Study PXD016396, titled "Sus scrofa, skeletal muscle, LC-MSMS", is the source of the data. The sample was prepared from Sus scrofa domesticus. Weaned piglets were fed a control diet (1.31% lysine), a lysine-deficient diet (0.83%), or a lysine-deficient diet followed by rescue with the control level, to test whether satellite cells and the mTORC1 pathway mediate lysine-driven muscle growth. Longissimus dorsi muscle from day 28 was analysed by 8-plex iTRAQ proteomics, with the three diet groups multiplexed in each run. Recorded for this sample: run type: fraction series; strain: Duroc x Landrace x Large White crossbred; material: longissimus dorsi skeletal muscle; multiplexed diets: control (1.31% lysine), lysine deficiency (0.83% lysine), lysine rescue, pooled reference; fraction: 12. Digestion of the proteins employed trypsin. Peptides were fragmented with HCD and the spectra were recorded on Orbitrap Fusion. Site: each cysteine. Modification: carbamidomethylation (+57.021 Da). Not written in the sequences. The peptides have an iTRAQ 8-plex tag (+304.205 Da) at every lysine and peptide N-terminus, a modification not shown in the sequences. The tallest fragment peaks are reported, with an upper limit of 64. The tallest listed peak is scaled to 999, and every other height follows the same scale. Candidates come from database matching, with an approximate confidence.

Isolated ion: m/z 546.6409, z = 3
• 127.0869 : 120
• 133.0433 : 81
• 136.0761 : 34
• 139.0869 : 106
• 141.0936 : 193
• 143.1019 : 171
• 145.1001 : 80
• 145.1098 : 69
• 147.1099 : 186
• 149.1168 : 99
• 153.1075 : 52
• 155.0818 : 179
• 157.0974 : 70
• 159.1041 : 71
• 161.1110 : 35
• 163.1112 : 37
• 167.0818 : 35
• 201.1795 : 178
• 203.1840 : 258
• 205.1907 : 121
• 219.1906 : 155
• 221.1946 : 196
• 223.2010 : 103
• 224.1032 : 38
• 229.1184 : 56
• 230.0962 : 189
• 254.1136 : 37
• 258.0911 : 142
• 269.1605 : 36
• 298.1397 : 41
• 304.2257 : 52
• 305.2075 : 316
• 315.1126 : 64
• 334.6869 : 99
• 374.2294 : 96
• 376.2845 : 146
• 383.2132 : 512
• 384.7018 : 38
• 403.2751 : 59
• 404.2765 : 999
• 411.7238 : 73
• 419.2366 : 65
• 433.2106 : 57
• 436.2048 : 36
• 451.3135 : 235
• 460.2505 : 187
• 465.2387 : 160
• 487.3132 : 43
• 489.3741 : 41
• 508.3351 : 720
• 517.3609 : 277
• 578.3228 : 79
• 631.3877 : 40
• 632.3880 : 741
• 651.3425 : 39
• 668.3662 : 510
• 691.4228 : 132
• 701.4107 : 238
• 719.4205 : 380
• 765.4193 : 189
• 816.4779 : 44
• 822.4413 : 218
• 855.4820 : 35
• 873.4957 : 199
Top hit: VLDSPGPCGK
Certainty: confident, 99%
Modified residues: only the fixed ones
Calculated monoisotopic mass: 1636.9068 Da
Explained intensity: 66%
Labelled peaks: int PG-CO 127.0869 | immonium C(cam) 133.0433 | int PG 155.0818 | int LD 229.1184 | int PC-CO 230.0962 | int PC 258.0911 | int GPC 315.1126 | y3++ 334.6869 | a1 376.2845 | y4++ 383.2132 | b1 404.2765 | y5++ 411.7238 | y1 451.3135 | y6++ 460.2505 | y2 508.3351 | b2 517.3609 | b3 632.3880 | y3-NH3 651.3425 | y3 668.3662 | a4 691.4228 | b4-H2O 701.4107 | b4 719.4205 | y4 765.4193 | b5 816.4779 | y5 822.4413 | b6-H2O 855.4820 | b6 873.4957